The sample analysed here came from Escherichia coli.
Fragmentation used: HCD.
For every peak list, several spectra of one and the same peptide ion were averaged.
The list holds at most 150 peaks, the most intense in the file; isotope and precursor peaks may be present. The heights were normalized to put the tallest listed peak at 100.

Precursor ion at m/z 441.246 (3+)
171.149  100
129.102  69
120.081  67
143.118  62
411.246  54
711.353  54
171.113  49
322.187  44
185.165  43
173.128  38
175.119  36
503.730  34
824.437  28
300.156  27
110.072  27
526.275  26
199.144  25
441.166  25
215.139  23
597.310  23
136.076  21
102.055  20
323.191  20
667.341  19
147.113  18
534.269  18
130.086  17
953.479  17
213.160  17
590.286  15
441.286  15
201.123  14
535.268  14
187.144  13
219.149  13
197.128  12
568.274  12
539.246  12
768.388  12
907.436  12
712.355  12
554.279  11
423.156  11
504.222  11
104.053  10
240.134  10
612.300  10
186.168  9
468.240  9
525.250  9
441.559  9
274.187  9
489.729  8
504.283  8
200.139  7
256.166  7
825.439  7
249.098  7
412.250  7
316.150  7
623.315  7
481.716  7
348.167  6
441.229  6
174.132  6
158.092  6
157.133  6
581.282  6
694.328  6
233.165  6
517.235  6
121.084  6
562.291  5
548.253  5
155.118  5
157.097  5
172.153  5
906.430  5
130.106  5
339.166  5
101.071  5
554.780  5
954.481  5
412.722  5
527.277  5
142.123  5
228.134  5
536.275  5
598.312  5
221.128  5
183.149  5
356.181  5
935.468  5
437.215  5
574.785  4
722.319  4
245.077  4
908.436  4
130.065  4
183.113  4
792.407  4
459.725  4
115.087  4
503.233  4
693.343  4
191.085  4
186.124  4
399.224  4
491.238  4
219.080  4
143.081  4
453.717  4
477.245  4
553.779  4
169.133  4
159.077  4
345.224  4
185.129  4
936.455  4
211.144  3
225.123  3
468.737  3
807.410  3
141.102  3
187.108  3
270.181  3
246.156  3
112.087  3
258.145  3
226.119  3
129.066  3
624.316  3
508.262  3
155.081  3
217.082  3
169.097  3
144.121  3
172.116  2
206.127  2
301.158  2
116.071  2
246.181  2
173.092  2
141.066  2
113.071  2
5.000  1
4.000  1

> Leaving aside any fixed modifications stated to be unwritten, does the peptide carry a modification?
Yes. The peptide carries the following: deamidation on N9.

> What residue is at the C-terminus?
Arginine, written R.

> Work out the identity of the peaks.
- 175.12: y1 +R
- 274.19: y2 +V
- 411.25: y3 +H
- 206.13: y3^2
- 526.28: y4 +N(+0.98)
- 597.31: y5 +A
- 711.35: y6 +N
- 356.18: y6^2
- 824.44: y7 +I
- 412.72: y7^2
- 953.48: y8 +E
- 477.25: y8^2
- 562.29: y10^2 +GL
- 199.14: b2 +VV
- 256.17: b3 +G
- 158.09: y1-17
- 508.26: y4-18
- 694.33: y6-17
- 807.41: y7-17
- 935.47: y8-18
- 936.46: y8-17
- 468.24: y8-18^2
- 553.78: y10-17^2
- 171.15: a2
- 270.18: VGL internal
- 300.16: GLE internal
- 399.22: VGLE internal
- 102.06: imm. E
- 110.07: imm. H
- 112.09: imm. R-17
- 172.15: a2 isotope
- 301.16: GLE internal isotope
- 412.25: y3 isotope
- 468.74: y8-18^2 isotope
- 527.28: y4 isotope
- 598.31: y5 isotope
- 712.36: y6 isotope
- 825.44: y7 isotope
- 954.48: y8 isotope

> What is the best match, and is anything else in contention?
VVGLEINAN(+0.98)HVR
Probability correct: 99%
Alternative assignments: none in contention

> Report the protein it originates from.
1,4-dihydroxy-2-naphthoyl-CoA hydrolase (menI, P77781), residues 80 to 91.

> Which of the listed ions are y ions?
y1, y2, y3, y4, y5, y6, y7, y8 and y10.

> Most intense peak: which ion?
Assignment for m/z 171.149: a2, i.e. the first 2 residues (VV), charge 1+, minus CO.